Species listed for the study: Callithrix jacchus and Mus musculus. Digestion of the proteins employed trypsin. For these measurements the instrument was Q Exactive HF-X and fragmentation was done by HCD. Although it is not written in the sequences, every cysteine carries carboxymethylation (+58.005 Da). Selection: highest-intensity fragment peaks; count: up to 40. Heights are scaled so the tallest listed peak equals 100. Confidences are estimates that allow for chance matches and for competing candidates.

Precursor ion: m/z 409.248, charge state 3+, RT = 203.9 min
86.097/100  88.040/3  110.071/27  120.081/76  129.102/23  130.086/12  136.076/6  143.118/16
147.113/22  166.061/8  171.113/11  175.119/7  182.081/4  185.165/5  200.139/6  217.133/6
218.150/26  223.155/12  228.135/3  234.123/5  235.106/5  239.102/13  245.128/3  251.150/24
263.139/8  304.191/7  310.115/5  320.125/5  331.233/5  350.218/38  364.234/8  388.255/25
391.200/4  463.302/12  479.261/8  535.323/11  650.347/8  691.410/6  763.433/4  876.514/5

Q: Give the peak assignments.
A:
| m/z | ion |
|---|---|
| 147.113 | y1 |
| 218.150 | y2 |
| 331.233 | y3 |
| 388.255 | y4 |
| 535.323 | y5 |
| 650.347 | y6 |
| 763.433 | y7 |
| 876.514 | y8 |
| 350.218 | b3 |
| 463.302 | b4 |
| 691.410 | b6 |
| 129.102 | y1-H2O |
| 130.086 | y1-NH3 |
| 200.139 | y2-H2O |
| 185.165 | a2 |
| 143.118 | int GL-CO |
| 171.113 | int GL |
| 223.155 | int IH-CO |
| 251.150 | int IH |
| 320.125 | int DFG |
| 364.234 | int IHI |
| 479.261 | int HIID |
| 86.097 | Imm-L/I |
| 88.040 | Imm-D |
| 110.071 | Imm-H |
| 120.081 | Imm-F |

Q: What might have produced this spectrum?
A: VIHIIDFGLAK
ID confidence: 0.99

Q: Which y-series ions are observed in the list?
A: y1, y2, y3, y4, y5, y6, y7 and y8.

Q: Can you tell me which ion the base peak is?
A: At m/z 86.097 the ion is Imm-L/I, which denotes the immonium ion of leucine or isoleucine.